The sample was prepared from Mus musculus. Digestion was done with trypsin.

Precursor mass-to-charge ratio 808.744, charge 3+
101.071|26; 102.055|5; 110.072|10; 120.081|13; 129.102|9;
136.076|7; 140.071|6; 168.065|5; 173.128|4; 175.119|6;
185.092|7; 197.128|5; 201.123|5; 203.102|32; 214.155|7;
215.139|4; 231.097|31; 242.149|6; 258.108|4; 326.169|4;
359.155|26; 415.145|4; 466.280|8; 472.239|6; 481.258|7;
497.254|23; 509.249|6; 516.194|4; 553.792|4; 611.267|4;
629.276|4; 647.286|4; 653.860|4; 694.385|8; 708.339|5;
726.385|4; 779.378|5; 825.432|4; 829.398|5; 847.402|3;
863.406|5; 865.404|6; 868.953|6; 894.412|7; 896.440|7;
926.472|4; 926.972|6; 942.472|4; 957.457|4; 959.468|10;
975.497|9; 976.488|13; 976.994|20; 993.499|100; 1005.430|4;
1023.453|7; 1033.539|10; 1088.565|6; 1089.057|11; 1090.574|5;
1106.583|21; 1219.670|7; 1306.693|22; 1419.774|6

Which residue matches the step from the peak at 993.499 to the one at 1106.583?
gap=113.084; residue=leucine or isoleucine (L/I); residue mass=113.084

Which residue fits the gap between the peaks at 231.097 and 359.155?
With a residue mass of 128.059, glutamine (Q) matches the gap of 128.058.

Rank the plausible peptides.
{"TEQLTDSTEISLLPSDIDRYK": "99%"}

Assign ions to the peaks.
- 993.499: y8
- 203.102: a2
- 231.097: b2
- 359.155: b3
- 101.071: Q immonium
- 497.254: y8++
- 1306.693: y11
- 1106.583: y9
- 976.994: y17++
- 976.488: y8-NH3
- 1089.057: y19-NH3++
- 1033.539: y18++
- 129.102: y1-H2O
- 975.497: y8-H2O
- 694.385: y5
- 466.280: y3
- 136.076: Y immonium
- 896.440: y7
- 1219.670: y10
- 185.092: internal PS
- 214.155: internal QL-CO
- 1419.774: y12
- 926.972: y16++ isotope
- 472.239: b4
- 868.953: y15++
- 1088.565: y9-H2O
- 242.149: internal QL
- 197.128: internal LT-H2O
- 201.123: internal IS
- 102.055: E immonium
- 825.432: y14++
- 1005.430: b9
- 258.108: internal EQ
- 926.472: y16++
- 553.792: y9++
- 215.139: internal LT
- 653.860: y11++
- 173.128: internal IS-CO

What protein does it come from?
Glycerol-3-phosphate dehydrogenase, mitochondrial (Gpd2, Q64521), residues 609 to 629.